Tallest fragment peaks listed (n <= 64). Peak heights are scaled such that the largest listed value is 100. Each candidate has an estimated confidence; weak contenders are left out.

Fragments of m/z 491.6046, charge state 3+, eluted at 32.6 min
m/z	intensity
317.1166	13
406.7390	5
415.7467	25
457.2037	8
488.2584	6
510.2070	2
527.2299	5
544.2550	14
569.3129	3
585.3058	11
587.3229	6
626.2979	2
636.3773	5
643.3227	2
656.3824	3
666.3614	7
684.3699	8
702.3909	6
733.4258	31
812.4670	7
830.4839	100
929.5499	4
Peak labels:
  636.3773 y5
  733.4258 y6 +P
  830.4839 y7 +P
  415.7467 y7^2
  929.5499 y8 +V
  544.2550 b5
  643.3227 b6 +V
  812.4670 y7-H2O
  406.7390 y7-H2O^2
  527.2299 b5-NH3
  626.2979 b6-NH3
  585.3058 PPFDK internal
  587.3229 PFDKV internal
  684.3699 PPFDKV internal
Top hit: NIANMVPPFDKVK
Estimated probability: 0.90
Modified residues: none
Theoretical neutral mass: 1471.7857 Da
Mass error: +4.2 ppm
Bonds covered: 4 of 12
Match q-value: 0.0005
Precursor neutral mass: 1471.792 Da

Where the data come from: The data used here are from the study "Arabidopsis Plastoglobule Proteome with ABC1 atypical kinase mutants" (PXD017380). Source organism: Arabidopsis thaliana. Proteins were proteolysed with trypsin. Instrument | Q Exactive.